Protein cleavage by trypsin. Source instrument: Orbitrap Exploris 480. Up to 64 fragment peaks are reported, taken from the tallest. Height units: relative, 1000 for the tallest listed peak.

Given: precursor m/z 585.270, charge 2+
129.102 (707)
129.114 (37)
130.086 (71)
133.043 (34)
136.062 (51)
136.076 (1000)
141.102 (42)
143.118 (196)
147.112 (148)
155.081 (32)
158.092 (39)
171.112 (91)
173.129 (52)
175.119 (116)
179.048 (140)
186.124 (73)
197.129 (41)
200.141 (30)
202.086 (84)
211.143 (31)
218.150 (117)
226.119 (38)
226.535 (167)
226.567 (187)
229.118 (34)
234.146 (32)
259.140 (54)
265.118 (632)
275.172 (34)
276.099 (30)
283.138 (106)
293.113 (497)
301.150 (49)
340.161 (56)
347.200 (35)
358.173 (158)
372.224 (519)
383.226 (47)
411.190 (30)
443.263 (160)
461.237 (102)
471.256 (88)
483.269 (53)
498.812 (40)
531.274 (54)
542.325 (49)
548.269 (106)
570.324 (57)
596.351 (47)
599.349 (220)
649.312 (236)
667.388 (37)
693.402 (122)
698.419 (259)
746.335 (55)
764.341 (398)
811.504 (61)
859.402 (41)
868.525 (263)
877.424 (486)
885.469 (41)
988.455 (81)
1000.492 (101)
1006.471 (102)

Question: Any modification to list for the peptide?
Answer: Modifications to report: none.

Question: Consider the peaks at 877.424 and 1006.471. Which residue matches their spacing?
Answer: A residue mass of 129.043, that of glutamate (E), matches the observed gap of 129.047.

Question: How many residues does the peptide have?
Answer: Its length is 11 residues.

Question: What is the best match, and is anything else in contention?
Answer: YEIDTSGGEAK (prob. 99%)

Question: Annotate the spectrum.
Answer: y1 = 147.11 | y2 = 218.15 | y5 = 461.24 | y6 = 548.27 | y7 = 649.31 | y8 = 764.34 | y9 = 877.42 | y10 = 1006.47 | b2 = 293.11 | y1-H2O = 129.10 | y1-NH3 = 130.09 | y2-H2O = 200.14 | y8-H2O = 746.34 | y9-H2O = 859.40 | y10-H2O = 988.46 | a2 = 265.12 | int(ID) = 229.12 | imm. Y = 136.08

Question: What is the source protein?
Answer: Dipeptidyl aminopeptidase/acylaminoacyl peptidase (Ferpe_1527, H9UDK2), residues 99 to 109.

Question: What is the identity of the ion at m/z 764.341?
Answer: The signal at m/z 764.341 is annotated y8: the last 8 residues (DTSGGEAK), charge 1+.